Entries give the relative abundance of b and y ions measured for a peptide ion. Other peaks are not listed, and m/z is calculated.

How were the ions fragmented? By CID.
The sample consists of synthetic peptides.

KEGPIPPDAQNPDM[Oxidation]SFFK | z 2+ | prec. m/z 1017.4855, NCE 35
1509.67 → 1000 (y13), 834.44 → 562 (b8), 525.30 → 469 (b5), 755.34 → 438 (y13^2), 1200.54 → 438 (y10)
953.44 → 281 (y17^2), 1147.57 → 281 (b11), 1359.65 → 281 (b13), 675.32 → 250 (y5), 888.92 → 188 (y16^2)
887.40 → 156 (y7), 1001.44 → 125 (y8), 870.90 → 94 (b16^2), 1412.62 → 94 (y12), 528.28 → 62 (y4)
905.47 → 62 (b9), 944.43 → 62 (b17^2), 1033.53 → 62 (b10), 1315.56 → 62 (y11), 622.36 → 31 (b6)
790.34 → 31 (y6), 1740.79 → 31 (b16)

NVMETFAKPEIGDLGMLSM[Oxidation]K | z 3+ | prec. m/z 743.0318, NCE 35
1007.49 → 1000 (y18^2), 941.97 → 280 (y17^2), 877.45 → 240 (y16^2), 653.82 → 200 (y12^2), 682.33 → 200 (y6)
826.92 → 150 (y15^2), 717.87 → 130 (y13^2), 722.32 → 110 (b6), 923.96 → 100 (b17^2), 967.46 → 100 (y9)
753.39 → 90 (y14^2), 716.84 → 80 (b13^2), 793.35 → 70 (b7), 381.18 → 60 (y3), 625.30 → 60 (y5)
773.38 → 60 (b14^2), 795.41 → 50 (y7), 801.90 → 50 (b15^2), 921.45 → 50 (b8), 494.26 → 40 (y4)
867.42 → 40 (b16^2), 910.44 → 40 (y8), 345.16 → 30 (b3), 474.20 → 30 (b4), 575.25 → 30 (b5)
630.82 → 30 (b11^2), 540.78 → 20 (y10^2), 1147.55 → 20 (b10), 1306.64 → 20 (y12), 214.12 → 10 (b2)
398.21 → 10 (y7^2), 1040.99 → 10 (b19^2), 1080.54 → 10 (y10)

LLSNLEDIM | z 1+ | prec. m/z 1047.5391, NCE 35
898.49 → 1000 (b8), 785.40 → 400 (b7), 541.33 → 90 (b5), 670.38 → 70 (b6), 821.37 → 40 (y7)
428.25 → 20 (b4), 734.34 → 20 (y6), 620.30 → 10 (y5)

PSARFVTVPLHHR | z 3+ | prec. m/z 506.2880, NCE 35
659.37 → 1000 (y5), 330.19 → 780 (y5^2), 858.48 → 430 (b8), 449.24 → 330 (y3), 859.49 → 220 (y7)
380.21 → 210 (b7^2), 759.41 → 190 (b7), 666.89 → 150 (y11^2), 671.87 → 150 (b12^2), 429.75 → 130 (b8^2)
710.40 → 120 (y12^2), 478.27 → 110 (b9^2), 562.32 → 110 (y4), 658.37 → 110 (b6), 312.18 → 100 (y2)
603.34 → 100 (b11^2), 175.12 → 90 (y1), 225.12 → 90 (y3^2), 430.25 → 90 (y7^2), 379.72 → 50 (y6^2)
479.78 → 50 (y8^2), 412.23 → 40 (b4), 631.37 → 40 (y10^2), 281.66 → 30 (y4^2), 534.81 → 30 (b10^2)
553.32 → 30 (y9^2), 559.30 → 30 (b5), 758.44 → 30 (y6), 1068.62 → 30 (b10), 280.15 → 10 (b5^2)

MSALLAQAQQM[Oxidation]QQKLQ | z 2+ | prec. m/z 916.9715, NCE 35
843.94 → 1000 (b15^2), 787.39 → 640 (b14^2), 1445.69 → 240 (b13), 1317.66 → 220 (y11), 786.42 → 160 (b8)
715.38 → 150 (b7), 1118.56 → 140 (y9), 791.41 → 120 (y6), 516.31 → 110 (y4), 587.32 → 110 (b6)
1042.54 → 110 (b10), 1246.62 → 110 (y10), 1047.53 → 100 (y8), 1189.57 → 100 (b11), 388.26 → 80 (y3)
1573.78 → 80 (b14), 644.37 → 50 (y5), 772.42 → 40 (y13^2), 403.20 → 30 (b4), 1430.74 → 30 (y12)
807.94 → 20 (y14^2), 851.45 → 20 (y15^2), 1686.87 → 20 (b15)

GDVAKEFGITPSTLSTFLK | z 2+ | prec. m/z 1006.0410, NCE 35
1094.61 → 1000 (y10), 993.56 → 700 (y9), 1264.71 → 680 (y12), 1411.78 → 670 (y13), 917.47 → 470 (b9)
920.02 → 460 (y17^2), 1540.83 → 440 (y14), 747.37 → 250 (b7), 1207.69 → 210 (y11), 1018.52 → 190 (b10)
834.96 → 170 (y15^2), 870.48 → 170 (y16^2), 600.30 → 150 (b6), 595.34 → 80 (y5), 804.39 → 80 (b8)
1416.74 → 80 (b14), 977.53 → 60 (y18^2), 471.26 → 50 (b5), 932.99 → 50 (b18^2), 343.16 → 40 (b4)
632.86 → 40 (y12^2), 896.51 → 40 (y8), 1668.92 → 40 (y15), 708.43 → 30 (y6), 809.48 → 30 (y7)
1503.77 → 30 (b15), 1604.82 → 30 (b16), 1751.89 → 30 (b17), 1864.97 → 30 (b18), 407.27 → 20 (y3)
508.31 → 20 (y4), 601.81 → 20 (b12^2), 752.39 → 20 (b15^2), 876.45 → 20 (b17^2), 1202.61 → 20 (b12)
1303.65 → 20 (b13), 547.81 → 10 (y10^2), 604.35 → 10 (y11^2), 652.33 → 10 (b13^2), 770.92 → 10 (y14^2)
802.91 → 10 (b16^2), 1115.57 → 10 (b11)

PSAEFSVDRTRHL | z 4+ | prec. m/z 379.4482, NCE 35
492.27 → 1000 (y8^2), 448.76 → 860 (y7^2), 399.22 → 420 (y6^2), 461.90 → 350 (b12^3), 328.52 → 340 (y8^3)
385.17 → 280 (b4), 532.24 → 170 (b5), 565.81 → 170 (y9^2), 299.51 → 140 (y7^3), 228.14 → 120 (y5^3)
444.23 → 70 (y11^3), 473.24 → 70 (y12^3), 341.71 → 60 (y5^2), 256.13 → 50 (b3), 630.33 → 50 (y10^2)
185.09 → 40 (b2), 425.26 → 30 (y3), 619.27 → 30 (b6), 132.10 → 20 (y1), 416.21 → 20 (b11^3)
833.37 → 10 (b8)